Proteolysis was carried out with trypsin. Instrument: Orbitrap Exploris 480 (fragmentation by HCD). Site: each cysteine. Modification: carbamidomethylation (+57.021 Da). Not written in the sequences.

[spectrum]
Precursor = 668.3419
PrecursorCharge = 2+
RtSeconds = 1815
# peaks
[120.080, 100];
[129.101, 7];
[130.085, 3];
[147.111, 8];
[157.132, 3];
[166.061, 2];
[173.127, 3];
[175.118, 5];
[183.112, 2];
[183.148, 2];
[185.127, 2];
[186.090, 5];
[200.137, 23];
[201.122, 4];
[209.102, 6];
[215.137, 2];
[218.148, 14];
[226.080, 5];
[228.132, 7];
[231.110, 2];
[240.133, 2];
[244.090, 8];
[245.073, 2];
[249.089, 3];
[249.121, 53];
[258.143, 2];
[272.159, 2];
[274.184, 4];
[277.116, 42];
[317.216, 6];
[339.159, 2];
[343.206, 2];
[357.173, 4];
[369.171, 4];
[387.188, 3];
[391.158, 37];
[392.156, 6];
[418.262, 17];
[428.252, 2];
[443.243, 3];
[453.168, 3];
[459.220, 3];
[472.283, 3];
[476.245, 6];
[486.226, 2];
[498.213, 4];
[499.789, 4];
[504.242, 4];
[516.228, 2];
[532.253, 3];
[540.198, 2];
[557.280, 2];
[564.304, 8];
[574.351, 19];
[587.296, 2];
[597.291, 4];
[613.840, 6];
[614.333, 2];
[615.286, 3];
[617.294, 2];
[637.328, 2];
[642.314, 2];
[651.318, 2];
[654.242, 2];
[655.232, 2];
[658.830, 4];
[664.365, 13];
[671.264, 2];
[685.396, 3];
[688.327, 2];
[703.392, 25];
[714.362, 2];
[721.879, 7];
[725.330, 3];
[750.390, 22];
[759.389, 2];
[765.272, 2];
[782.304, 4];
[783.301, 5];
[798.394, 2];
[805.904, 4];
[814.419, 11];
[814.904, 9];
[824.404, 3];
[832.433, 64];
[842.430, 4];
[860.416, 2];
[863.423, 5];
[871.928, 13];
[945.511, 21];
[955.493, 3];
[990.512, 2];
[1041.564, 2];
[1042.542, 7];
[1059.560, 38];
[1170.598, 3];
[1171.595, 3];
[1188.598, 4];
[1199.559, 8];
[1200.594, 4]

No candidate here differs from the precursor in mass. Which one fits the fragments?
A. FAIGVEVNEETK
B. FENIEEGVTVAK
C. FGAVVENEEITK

Option B.

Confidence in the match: high, 99%
Peak labels:
  147.111 y1
  218.148 y2
  317.216 y3
  418.262 y4
  574.351 y6
  703.392 y7
  832.433 y8
  945.511 y9
  1059.560 y10
  1188.598 y11
  277.116 b2
  391.158 b3
  504.242 b4
  129.101 y1-H2O
  130.085 y1-NH3
  200.137 y2-H2O
  201.122 y2-NH3
  814.419 y8-H2O
  1170.598 y11-H2O
  486.226 b4-H2O
  249.121 a2
  476.245 a4
  226.080 int(EN-H2O)
  228.132 int(NI)
  240.133 int(GVT-H2O)
  244.090 int(EN)
  258.143 int(GVT)
  272.159 int(TVA)
  357.173 int(ENI)
  120.080 imm. F
  1171.595 y11-H2O isotope